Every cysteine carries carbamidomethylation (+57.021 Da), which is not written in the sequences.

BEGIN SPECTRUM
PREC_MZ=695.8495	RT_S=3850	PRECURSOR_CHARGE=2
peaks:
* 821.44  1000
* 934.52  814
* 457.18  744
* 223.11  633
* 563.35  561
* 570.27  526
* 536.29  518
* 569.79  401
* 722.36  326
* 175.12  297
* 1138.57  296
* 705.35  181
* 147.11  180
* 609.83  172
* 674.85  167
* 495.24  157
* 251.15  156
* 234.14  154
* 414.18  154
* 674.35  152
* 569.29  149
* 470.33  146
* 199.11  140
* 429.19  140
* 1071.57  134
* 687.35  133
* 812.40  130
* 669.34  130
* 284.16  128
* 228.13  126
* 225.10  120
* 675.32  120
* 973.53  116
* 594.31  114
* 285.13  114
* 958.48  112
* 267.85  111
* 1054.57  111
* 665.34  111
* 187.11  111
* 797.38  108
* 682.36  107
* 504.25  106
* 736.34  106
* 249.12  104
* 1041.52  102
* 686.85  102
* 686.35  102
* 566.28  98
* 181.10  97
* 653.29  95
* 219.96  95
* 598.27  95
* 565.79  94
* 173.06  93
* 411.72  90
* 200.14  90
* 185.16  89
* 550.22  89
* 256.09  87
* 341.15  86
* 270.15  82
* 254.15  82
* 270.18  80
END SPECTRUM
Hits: {"[Carbamyl]-EFHIVQVSSSSK": "confident"}
Monoisotopic mass: 1389.6888 Da
Error: -3.2 ppm
Bond coverage: 9 of 11
Protein: Trafficking protein particle complex subunit 8 (TRAPPC8, Q9Y2L5)
Location: 1119-1130
Organism: Homo sapiens
Residues whose order the peaks leave open: none
Peak labels:
y1+: 147.11
b1+: 173.06
VS internal: 187.11
VQ-CO internal: 200.14
VQ internal: 228.13
y2+: 234.14
HI internal: 251.15
FH internal: 285.13
a3+: 429.19
b3+: 457.18
y5+: 495.24
y10++: 536.29
b4+: 570.27
y6+: 594.31
y11++: 609.83
b5+: 669.34
prec-H2O++: 686.85
prec-NH3++: 687.35
y7-NH3+: 705.35
y7+: 722.36
b6+: 797.38
y8+: 821.44
y9+: 934.52
y10+: 1071.57

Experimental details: Organism(s): Homo sapiens. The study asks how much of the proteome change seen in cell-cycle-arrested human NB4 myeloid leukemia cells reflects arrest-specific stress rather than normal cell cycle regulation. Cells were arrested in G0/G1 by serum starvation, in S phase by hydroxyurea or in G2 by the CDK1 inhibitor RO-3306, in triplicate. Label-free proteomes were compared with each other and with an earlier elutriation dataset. Recorded for this sample: strain: NB4; material: cells; medium: RPMI-1640; method: label-free nanoLC-MS/MS, Q Exactive, Top10 HCD. Proteins were proteolysed with trypsin. Fragmentation used: HCD.